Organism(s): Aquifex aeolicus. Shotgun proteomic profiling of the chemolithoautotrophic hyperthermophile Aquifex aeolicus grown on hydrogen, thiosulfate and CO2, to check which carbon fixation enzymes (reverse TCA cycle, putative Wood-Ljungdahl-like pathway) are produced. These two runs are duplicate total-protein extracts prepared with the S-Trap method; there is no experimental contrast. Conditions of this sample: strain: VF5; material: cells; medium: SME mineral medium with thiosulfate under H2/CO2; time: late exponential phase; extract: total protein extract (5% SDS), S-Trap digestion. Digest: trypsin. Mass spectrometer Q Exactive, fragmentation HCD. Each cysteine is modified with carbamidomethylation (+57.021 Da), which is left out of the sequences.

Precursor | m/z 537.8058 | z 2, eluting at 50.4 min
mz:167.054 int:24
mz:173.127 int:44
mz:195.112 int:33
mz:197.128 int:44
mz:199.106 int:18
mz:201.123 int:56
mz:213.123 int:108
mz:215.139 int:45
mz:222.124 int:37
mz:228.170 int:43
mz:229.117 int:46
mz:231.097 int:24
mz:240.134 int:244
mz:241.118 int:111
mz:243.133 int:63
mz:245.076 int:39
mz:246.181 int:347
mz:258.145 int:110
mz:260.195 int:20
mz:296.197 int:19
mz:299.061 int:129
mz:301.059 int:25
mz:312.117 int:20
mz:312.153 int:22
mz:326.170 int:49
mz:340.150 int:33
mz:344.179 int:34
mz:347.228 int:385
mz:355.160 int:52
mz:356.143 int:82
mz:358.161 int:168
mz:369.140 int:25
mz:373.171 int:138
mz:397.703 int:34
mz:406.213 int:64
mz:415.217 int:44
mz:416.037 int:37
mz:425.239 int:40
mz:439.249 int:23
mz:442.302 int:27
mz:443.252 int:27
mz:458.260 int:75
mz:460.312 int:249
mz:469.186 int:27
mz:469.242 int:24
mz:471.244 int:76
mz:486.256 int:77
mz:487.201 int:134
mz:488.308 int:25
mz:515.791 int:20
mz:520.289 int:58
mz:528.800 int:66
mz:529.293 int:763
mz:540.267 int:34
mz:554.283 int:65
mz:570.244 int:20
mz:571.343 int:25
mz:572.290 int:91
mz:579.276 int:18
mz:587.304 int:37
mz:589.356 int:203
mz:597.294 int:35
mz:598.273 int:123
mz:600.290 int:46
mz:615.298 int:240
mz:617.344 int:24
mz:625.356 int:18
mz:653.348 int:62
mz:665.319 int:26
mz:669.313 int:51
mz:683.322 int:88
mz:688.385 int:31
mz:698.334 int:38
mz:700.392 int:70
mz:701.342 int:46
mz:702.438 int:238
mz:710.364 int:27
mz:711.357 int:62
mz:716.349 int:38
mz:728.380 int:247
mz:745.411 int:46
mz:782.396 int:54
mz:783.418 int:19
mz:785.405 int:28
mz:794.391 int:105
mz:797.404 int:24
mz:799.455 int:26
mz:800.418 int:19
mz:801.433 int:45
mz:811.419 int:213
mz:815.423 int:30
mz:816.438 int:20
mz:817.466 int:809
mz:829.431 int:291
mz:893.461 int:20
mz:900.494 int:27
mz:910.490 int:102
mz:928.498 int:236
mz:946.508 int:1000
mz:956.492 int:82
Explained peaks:
internal TV-CO	173.13
internal IT-H2O	197.13
internal TV	201.12
internal IT	215.14
y2-H2O	228.17
internal DI	229.12
b2-H2O	240.13
b2-NH3	241.12
internal IE	243.13
internal ED	245.08
y2	246.18
b2	258.15
internal EIT-H2O	326.17
internal EDI-H2O	340.15
internal EIT	344.18
y3	347.23
b3-H2O	355.16
b3-NH3	356.14
internal EDI	358.16
b3	373.17
b7-H2O^2	406.21
b7^2	415.22
y4-H2O	442.30
internal EITV	443.25
a4	458.26
y4	460.31
internal DIEI	471.24
b4	486.26
internal EDIE	487.20
prec-H2O^2	528.80
prec-NH3^2	529.29
y5-H2O	571.34
a5	587.30
y5	589.36
b5-NH3	598.27
b5	615.30
a6	700.39
y6	702.44
b6-H2O	710.36
b6-NH3	711.36
b6	728.38
y7-H2O	799.46
a7	801.43
b7-H2O	811.42
y7	817.47
b7	829.43
b8-H2O	910.49
b8	928.50
y8	946.51
Top hit: KEDIEITVK
Reliability: secure, 99%
Alternative assignments: -
Modified residues: none | Elemental formula: C47H83N11O17 | Monoisotopic mass: 1073.5968 Da | Precursor mass error: +0.2 ppm | Cleavages seen: 8 of 8 | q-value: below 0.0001 | Source protein: Small heat shock protein (Class I) (hspC, O67316) | Neutral mass: 1073.597 Da | Residues the ladder does not order: none